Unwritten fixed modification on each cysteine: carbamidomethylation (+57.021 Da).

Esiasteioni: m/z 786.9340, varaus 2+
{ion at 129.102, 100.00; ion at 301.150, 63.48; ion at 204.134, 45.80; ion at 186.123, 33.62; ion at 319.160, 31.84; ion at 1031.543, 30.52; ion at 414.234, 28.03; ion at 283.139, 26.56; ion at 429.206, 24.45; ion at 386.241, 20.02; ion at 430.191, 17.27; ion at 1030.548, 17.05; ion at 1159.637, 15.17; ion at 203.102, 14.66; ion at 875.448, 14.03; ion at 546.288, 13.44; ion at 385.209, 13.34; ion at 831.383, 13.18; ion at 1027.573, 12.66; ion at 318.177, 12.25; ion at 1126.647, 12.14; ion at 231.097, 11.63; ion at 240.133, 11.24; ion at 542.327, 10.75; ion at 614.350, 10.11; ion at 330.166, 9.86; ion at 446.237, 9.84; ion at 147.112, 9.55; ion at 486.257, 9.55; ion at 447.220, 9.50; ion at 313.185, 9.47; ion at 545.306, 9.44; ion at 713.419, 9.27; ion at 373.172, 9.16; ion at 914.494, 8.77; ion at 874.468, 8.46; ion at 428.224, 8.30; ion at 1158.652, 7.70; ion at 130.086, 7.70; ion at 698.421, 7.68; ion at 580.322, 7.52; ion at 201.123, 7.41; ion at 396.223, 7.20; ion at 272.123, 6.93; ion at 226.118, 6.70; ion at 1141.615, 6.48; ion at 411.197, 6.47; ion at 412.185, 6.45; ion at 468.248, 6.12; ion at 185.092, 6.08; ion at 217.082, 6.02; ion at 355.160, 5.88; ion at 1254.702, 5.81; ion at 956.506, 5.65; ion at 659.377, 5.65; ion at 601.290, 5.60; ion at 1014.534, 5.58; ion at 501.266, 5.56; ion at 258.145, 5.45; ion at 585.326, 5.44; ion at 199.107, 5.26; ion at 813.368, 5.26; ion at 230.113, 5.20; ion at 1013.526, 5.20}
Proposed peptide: GKDIKGVSEIVQN[+0.9840]GK
Chance of being right: 99%
Runners-up: none close
PTMs: deamidation on N13 | Formula: C67H117N19O24 | Calculated mass: 1571.8519 Da | Protein: Fatty acid-binding protein, liver (FABP1, P07148) | Location: 32-46 | Species: Homo sapiens | Residues the ladder does not order: G1-K2, G6-V7, S8-E9
Peaks accounted for:
  147.112 y1
  204.134 y2
  319.160 y3
  447.220 y4
  546.288 y5
  659.377 y6
  875.448 y8
  1031.543 y10
  1159.637 y11
  580.322 y11^2+
  186.123 b2
  301.150 b3
  414.234 b4
  542.327 b5
  698.421 b7
  914.494 b9
  1027.573 b10
  1126.647 b11
  1254.702 b12
  129.102 y1-18
  130.086 y1-17
  429.206 y4-18
  430.191 y4-17
  956.506 y9-18
  1013.526 y10-18
  1141.615 y11-18
  283.139 b3-18
  396.223 b4-18
  386.241 a4
  217.082 int. SE
  330.166 int. SEI
  373.172 int. GVSE
  1014.534 y10-18 M+1

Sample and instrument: organism=Homo sapiens. Protein digestion was performed with trypsin. The technique used to fragment the peptides was HCD.